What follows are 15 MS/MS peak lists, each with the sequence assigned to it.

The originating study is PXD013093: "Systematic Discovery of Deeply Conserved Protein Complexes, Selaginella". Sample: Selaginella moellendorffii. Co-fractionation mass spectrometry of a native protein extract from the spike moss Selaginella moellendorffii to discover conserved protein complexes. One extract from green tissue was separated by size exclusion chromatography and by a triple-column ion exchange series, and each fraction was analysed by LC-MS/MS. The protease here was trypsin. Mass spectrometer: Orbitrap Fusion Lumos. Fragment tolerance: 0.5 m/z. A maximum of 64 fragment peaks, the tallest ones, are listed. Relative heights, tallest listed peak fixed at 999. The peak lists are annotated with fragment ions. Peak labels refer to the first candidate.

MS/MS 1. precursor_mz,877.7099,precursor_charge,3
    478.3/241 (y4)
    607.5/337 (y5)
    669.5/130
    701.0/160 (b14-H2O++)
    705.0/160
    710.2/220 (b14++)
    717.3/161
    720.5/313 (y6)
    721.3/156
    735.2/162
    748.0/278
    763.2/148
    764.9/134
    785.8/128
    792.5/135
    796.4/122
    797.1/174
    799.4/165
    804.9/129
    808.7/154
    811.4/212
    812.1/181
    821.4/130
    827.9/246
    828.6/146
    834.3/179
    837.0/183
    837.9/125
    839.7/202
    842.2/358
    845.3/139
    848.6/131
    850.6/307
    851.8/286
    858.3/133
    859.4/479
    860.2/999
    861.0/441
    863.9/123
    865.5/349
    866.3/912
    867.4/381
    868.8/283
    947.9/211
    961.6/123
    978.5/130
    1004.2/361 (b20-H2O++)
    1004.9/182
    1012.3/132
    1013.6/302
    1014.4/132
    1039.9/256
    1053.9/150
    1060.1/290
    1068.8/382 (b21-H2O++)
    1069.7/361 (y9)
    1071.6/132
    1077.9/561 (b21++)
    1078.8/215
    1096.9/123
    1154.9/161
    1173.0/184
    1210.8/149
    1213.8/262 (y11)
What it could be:
  HDGAFESTAATENSGSSDFLESTDR | 0.90
Calculated mass: 2630.1005 Da; Mass error: +2.8 ppm; Explained intensity: 21%

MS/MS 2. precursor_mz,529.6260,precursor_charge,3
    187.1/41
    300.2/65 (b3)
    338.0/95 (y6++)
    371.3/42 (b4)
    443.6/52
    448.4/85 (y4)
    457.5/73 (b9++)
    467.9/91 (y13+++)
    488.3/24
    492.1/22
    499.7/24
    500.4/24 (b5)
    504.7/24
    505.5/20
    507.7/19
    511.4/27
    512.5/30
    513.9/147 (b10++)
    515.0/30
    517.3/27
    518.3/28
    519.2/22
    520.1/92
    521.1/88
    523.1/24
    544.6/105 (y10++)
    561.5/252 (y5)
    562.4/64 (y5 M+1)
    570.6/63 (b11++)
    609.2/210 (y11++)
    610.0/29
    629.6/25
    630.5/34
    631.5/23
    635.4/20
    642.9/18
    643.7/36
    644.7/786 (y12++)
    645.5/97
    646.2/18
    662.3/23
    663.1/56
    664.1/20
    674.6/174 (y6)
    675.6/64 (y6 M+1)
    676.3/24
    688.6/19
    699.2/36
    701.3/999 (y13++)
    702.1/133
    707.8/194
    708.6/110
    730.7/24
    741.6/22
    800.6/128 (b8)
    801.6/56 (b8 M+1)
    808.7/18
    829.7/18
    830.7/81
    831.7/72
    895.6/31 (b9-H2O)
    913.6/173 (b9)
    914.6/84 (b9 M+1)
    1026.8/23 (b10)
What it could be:
  DALAEGDKIILETAK | 0.99
Calculated mass: 1585.8563 Da; Mass error: -0.1 ppm; Explained intensity: 69%

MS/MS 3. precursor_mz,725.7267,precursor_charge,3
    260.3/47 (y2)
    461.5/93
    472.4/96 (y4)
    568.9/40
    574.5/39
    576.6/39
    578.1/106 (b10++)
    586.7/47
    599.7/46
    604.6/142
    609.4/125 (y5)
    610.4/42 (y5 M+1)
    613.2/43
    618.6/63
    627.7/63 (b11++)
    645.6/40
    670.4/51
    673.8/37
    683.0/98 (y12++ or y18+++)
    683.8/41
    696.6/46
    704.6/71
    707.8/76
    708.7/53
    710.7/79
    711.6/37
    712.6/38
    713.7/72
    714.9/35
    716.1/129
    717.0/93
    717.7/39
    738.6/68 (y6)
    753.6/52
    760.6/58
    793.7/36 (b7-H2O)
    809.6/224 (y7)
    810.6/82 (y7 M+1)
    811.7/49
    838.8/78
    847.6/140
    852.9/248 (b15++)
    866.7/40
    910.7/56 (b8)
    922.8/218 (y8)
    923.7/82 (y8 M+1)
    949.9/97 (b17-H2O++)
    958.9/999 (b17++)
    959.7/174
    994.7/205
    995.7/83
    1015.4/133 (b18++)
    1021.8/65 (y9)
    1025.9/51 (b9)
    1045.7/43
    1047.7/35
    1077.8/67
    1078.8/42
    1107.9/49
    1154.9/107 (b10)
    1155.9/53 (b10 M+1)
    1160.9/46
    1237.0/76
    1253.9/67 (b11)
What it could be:
  ERLPTITVDEVLAEHPDIK | 0.99
Calculated mass: 2174.1583 Da; Mass error: -0.0 ppm; Explained intensity: 54%

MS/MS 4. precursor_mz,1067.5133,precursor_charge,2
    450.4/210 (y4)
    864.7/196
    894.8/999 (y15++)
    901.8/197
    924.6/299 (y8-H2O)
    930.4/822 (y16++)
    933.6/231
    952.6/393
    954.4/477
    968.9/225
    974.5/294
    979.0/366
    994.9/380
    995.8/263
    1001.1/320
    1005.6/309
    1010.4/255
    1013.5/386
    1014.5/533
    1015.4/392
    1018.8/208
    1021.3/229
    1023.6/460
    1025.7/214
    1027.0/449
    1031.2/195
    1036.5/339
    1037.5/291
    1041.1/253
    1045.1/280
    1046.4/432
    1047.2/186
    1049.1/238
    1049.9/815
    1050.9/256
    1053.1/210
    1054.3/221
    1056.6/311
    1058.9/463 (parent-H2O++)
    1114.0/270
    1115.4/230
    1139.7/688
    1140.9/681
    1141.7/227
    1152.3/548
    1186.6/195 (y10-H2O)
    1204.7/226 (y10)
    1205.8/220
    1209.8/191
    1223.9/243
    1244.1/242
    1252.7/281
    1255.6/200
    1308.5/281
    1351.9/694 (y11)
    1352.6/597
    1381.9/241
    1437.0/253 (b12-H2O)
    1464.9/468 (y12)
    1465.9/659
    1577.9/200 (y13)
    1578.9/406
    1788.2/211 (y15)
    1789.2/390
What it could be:
  QFAPIILFM[+15.9949]DDFDDFVGK | 0.90
Calculated mass: 2133.0129 Da; Mass error: -0.4 ppm; Explained intensity: 22%

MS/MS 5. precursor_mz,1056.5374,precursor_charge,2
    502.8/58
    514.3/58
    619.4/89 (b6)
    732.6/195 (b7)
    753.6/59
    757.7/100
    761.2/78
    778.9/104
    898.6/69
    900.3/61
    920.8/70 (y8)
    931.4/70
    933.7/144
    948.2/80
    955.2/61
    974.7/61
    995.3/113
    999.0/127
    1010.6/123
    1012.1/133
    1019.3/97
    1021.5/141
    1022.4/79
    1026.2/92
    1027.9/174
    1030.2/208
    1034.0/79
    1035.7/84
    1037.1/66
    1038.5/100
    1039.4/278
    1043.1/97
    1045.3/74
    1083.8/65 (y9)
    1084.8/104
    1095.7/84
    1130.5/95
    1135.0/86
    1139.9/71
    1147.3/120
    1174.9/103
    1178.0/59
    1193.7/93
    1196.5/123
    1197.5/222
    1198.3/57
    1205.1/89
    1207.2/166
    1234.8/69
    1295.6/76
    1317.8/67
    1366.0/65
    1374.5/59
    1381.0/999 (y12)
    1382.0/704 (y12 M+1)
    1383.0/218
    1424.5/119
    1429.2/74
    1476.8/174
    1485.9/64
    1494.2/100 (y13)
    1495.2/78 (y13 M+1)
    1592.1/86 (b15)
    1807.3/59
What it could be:
  FADDAVIPAEYGTLQNLFK | 0.90
Calculated mass: 2111.0575 Da; Mass error: +1.3 ppm; Explained intensity: 30%

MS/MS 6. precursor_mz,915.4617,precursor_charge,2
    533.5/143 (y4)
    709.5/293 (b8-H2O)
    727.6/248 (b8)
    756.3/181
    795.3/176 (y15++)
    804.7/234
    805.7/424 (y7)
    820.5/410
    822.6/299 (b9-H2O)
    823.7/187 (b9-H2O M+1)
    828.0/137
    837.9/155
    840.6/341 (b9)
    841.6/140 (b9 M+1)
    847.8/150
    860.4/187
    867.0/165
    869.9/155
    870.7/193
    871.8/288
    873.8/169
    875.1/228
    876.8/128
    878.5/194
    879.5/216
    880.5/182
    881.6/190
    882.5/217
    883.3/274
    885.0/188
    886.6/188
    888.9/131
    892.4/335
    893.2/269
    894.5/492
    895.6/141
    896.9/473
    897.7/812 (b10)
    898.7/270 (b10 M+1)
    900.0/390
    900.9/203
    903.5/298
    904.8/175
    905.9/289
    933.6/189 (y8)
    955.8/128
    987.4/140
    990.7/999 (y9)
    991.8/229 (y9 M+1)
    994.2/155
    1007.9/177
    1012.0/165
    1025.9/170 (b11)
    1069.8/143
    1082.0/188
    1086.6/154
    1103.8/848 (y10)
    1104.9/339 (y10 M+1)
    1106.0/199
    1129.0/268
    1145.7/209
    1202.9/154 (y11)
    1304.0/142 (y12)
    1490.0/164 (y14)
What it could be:
  GPSVADTVIGQGNTTAWR | 0.99
Calculated mass: 1828.9068 Da; Mass error: +1.1 ppm; Explained intensity: 41%

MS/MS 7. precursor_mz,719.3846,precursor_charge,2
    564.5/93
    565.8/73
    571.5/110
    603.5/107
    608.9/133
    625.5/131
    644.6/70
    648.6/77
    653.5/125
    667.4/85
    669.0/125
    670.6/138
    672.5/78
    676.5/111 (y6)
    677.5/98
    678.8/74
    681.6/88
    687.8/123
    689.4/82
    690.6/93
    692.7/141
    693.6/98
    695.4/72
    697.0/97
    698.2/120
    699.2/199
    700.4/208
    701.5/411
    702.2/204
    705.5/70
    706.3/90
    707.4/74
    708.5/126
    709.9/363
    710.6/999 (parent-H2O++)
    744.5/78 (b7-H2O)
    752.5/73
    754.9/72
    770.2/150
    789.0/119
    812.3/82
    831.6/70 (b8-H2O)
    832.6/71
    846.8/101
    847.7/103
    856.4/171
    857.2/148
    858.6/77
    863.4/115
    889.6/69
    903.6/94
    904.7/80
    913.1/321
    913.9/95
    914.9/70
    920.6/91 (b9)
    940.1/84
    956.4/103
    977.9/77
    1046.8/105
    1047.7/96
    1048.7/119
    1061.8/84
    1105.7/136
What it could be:
  LAYLSTLSAEDVR | 0.90
Calculated mass: 1436.7511 Da; Mass error: +2.5 ppm; Explained intensity: 16%

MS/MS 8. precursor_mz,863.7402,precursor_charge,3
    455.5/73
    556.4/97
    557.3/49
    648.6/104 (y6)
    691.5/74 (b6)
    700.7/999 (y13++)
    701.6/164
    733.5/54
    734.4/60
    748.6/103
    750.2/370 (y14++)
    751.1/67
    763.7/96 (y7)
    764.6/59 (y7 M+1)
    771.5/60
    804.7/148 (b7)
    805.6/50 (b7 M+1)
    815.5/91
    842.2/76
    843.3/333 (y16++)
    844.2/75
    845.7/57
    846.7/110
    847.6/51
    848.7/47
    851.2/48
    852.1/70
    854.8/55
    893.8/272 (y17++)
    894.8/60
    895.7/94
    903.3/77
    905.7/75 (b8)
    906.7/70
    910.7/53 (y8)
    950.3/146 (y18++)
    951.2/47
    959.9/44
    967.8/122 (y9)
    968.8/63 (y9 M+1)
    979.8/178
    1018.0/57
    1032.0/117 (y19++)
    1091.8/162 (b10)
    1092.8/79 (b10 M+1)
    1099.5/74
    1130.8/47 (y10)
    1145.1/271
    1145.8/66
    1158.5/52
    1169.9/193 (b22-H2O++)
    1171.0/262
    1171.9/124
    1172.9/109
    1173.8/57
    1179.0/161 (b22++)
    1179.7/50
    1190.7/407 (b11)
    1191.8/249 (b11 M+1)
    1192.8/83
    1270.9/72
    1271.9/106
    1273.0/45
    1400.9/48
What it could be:
  SDVPEYLTGEVPGDYGFDPFGLSK | 0.90
Calculated mass: 2588.1959 Da; Mass error: +1.1 ppm; Explained intensity: 56%

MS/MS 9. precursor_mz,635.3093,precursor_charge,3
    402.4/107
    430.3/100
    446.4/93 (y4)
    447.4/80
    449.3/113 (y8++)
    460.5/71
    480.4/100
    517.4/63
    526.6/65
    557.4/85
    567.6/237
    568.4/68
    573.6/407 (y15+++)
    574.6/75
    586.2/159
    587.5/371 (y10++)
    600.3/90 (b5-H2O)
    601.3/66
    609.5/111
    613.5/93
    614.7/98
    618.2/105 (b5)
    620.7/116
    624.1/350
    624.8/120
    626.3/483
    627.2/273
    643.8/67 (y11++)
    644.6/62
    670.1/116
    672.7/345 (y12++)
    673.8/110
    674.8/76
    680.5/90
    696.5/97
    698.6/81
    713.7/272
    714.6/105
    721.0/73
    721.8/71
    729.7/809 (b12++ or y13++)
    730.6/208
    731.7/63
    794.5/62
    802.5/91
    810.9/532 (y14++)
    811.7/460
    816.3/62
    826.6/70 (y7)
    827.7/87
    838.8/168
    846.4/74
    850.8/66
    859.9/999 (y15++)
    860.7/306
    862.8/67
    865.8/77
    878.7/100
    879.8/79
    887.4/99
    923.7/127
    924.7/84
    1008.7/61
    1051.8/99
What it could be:
  WPYNGIFEAQDHASIR | 0.99
Calculated mass: 1902.9013 Da; Mass error: +2.5 ppm; Explained intensity: 38%

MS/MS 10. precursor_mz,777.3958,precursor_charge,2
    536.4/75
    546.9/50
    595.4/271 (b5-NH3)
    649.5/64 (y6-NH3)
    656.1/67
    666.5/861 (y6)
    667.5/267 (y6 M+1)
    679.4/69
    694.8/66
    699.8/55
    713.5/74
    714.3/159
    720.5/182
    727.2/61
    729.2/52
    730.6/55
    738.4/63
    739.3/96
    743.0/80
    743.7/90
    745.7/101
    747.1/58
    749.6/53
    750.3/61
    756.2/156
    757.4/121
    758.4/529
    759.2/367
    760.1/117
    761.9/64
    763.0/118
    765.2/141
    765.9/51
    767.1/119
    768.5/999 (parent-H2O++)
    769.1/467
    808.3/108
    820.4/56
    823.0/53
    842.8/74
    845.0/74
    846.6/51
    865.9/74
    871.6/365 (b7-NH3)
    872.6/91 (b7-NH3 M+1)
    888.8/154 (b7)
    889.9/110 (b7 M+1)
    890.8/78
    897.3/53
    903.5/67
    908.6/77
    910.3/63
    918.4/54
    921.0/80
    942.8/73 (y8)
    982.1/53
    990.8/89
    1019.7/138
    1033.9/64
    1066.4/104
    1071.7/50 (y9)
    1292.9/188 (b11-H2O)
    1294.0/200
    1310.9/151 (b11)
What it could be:
  QPEQEYIPPLDPK | 0.90
Calculated mass: 1552.7773 Da; Mass error: -0.2 ppm; Explained intensity: 40%

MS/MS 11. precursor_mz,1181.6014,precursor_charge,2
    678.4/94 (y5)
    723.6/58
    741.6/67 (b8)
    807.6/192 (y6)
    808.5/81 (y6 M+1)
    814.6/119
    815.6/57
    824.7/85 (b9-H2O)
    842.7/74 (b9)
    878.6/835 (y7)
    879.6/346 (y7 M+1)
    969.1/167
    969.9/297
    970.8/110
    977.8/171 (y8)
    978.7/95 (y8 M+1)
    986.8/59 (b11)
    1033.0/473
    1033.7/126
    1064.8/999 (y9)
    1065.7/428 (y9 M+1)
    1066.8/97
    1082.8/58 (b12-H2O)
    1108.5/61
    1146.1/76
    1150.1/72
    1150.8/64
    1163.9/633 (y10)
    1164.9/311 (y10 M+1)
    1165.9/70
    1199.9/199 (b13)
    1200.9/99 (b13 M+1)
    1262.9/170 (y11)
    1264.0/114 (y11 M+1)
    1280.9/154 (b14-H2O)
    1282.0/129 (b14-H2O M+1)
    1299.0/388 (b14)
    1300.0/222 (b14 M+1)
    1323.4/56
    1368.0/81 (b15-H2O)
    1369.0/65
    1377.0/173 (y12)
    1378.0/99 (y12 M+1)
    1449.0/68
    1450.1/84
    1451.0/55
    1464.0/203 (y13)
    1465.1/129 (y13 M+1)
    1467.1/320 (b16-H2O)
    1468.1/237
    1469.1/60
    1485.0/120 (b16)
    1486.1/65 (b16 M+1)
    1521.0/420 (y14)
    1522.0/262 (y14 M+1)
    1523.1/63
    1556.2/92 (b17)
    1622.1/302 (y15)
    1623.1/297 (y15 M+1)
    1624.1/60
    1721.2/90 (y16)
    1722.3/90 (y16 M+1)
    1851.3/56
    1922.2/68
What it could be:
  AGITVAEVTGSNVVSVAEDQLM[+15.9949]R | 0.99
Calculated mass: 2361.1846 Da; Mass error: +1.5 ppm; Explained intensity: 76%

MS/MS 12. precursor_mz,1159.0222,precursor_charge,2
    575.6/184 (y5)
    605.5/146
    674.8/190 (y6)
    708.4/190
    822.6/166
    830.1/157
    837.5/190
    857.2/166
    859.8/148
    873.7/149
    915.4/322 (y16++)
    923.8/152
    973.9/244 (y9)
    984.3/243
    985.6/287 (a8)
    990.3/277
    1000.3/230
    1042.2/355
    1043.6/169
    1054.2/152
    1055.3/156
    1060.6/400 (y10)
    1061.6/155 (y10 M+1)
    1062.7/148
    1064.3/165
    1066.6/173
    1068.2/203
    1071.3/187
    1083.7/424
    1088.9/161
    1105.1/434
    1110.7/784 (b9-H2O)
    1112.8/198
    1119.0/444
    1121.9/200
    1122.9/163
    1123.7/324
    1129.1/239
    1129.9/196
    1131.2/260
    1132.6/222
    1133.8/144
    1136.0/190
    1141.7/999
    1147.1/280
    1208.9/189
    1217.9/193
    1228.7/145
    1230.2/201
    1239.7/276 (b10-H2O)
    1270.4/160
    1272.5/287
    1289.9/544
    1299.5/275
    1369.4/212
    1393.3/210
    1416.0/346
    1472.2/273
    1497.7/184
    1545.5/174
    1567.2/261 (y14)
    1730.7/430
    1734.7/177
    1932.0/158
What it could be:
  EDEDVYFDDESAEVVISSIR | 0.90
Calculated mass: 2316.0281 Da; Mass error: +0.7 ppm; Explained intensity: 19%

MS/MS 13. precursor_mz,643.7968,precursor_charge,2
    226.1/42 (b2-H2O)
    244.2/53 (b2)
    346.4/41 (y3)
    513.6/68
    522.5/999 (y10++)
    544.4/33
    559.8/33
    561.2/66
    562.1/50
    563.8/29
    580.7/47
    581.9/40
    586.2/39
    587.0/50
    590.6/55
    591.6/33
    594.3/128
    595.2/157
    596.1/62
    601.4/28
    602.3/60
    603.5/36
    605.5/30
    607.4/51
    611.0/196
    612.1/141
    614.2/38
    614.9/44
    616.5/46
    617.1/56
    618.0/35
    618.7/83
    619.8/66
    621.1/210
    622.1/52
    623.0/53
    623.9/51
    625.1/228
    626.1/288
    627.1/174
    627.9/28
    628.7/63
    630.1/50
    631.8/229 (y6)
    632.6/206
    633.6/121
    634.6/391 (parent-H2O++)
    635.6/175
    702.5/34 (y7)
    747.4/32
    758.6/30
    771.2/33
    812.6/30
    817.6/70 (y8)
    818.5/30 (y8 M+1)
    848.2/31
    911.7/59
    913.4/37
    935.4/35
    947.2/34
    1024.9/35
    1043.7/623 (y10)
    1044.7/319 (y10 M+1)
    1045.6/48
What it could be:
  NEPEDADAVQAK | 0.99
Calculated mass: 1285.5786 Da; Mass error: +0.3 ppm; Explained intensity: 42%

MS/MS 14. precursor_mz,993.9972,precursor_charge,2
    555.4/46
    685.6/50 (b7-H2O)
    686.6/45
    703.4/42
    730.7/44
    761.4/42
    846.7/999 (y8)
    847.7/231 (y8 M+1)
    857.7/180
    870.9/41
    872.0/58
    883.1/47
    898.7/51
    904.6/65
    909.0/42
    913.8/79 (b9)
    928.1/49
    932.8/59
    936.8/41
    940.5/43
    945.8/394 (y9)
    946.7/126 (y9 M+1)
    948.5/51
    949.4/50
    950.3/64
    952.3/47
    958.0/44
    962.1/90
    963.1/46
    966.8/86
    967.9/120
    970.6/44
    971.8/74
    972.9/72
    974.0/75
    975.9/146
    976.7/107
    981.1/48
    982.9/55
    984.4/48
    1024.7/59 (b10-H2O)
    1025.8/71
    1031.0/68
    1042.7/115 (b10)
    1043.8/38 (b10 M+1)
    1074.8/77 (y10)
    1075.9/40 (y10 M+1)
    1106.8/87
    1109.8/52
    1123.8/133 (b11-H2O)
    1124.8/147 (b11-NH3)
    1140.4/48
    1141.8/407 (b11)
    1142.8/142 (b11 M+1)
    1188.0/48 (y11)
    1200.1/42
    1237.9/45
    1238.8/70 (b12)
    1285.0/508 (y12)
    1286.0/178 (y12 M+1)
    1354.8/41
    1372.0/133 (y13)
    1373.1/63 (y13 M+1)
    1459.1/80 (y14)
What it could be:
  GIENDSSPLEVPSSDILSK | 0.99
Calculated mass: 1985.9793 Da; Mass error: +0.3 ppm; Explained intensity: 61%

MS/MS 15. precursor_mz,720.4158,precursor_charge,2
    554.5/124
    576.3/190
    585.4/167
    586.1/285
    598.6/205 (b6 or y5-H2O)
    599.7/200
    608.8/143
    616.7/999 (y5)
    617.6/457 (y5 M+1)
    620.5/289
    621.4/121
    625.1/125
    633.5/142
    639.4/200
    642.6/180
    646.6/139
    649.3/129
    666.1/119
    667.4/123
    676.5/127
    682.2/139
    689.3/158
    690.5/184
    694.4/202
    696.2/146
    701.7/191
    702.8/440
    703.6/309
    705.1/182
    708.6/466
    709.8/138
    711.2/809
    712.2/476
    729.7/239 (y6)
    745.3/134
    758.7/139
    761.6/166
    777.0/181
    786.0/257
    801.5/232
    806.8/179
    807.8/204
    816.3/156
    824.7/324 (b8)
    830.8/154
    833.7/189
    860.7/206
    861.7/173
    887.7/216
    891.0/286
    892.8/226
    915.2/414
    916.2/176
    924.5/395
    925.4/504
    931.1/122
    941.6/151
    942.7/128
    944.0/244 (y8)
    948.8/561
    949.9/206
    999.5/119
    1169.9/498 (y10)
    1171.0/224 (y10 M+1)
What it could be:
  VGNPETLLSQLLR | 0.95
Calculated mass: 1438.8144 Da; Mass error: +1.9 ppm; Explained intensity: 20%